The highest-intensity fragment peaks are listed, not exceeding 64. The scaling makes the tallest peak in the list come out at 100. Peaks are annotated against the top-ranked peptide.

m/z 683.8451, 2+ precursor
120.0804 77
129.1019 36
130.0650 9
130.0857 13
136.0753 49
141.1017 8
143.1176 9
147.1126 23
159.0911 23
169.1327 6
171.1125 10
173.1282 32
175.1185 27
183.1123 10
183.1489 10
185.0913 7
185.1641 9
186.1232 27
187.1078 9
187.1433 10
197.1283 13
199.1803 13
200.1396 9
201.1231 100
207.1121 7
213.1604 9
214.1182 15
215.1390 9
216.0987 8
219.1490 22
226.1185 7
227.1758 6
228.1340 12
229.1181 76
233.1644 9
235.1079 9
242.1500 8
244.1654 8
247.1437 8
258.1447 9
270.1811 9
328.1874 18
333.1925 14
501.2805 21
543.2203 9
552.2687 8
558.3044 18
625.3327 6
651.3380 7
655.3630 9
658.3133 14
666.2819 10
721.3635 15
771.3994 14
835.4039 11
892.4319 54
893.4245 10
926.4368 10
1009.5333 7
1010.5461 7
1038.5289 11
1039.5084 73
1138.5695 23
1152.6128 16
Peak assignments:
  120.0804 imm F
  129.1019 y_1-H2O
  130.0857 y_1-NH3
  136.0753 imm Y
  147.1126 y_1
  159.0911 imm W
  185.1641 int IV-CO
  201.1231 a_2
  213.1604 int IV
  219.1490 int VF-CO
  226.1185 int GPA
  229.1181 b_2
  247.1437 int VF
  328.1874 b_3
  333.1925 y_2
  501.2805 y_4
  558.3044 y_5
  721.3635 y_6
  835.4039 y_7
  892.4319 y_8
  1039.5084 y_9
  1138.5695 y_10
Best candidate: DIVFGNYGPAWK
Match confidence: 0.99
Other contenders: none close
Mods: none
Molecular formula: C66H91N15O17
Cleavages seen: 9 of 11
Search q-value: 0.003
Measured neutral mass: 1365.676 Da
Order taken from the database: D1-I2, P9-A10

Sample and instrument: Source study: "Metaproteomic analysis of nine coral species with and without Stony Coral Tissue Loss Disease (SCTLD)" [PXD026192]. Recorded for this sample: organism: Meandrina meandrites; material: coral nubbin (tissue with skeleton). The peptides come from proteins digested with trypsin. Acquisition instrument: Orbitrap Fusion Lumos.